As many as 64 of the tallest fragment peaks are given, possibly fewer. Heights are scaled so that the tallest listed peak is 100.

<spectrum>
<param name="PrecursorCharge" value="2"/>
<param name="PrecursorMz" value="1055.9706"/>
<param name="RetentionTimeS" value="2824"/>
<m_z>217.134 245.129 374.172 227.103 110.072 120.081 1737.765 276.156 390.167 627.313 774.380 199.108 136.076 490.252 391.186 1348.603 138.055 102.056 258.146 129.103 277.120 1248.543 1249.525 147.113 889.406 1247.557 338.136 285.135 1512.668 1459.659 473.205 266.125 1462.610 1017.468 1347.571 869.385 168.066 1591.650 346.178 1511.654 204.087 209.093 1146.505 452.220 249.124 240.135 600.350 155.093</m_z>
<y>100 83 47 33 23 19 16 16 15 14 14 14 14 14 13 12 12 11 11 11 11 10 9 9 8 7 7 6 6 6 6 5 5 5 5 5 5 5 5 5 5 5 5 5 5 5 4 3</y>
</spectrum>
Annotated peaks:
ion	m/z
E immonium	102.056
H immonium	110.072
F immonium	120.081
y1-H2O	129.103
Y immonium	136.076
y1	147.113
int. EP-CO	199.108
int. EP-H2O	209.093
a2	217.134
int. EP	227.103
b2	245.129
int. FE-CO	249.124
y2-H2O	258.146
y2	276.156
int. FE	277.120
int. FH	285.135
a3	346.178
b3	374.172
int. PEY	390.167
y3	391.186
y4	490.252
y5	627.313
y6	774.380
y14(2+)	869.385
y7	889.406
y8	1017.468
y9	1146.505
y10	1247.557
y11	1348.603
y14	1737.765
Top hit: PFEPEYTTEQDFHVDEK [0.99]
Modifications: none
Theoretical neutral mass: 2109.9167 Da
Backbone bonds with an ion: 13 of 16
Measured neutral mass: 2109.927 Da

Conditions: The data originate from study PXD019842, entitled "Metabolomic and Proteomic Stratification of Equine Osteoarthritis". In terms of species, the sample is from Equus caballus. Enzymatic digestion was performed using trypsin. Measured on Q Exactive.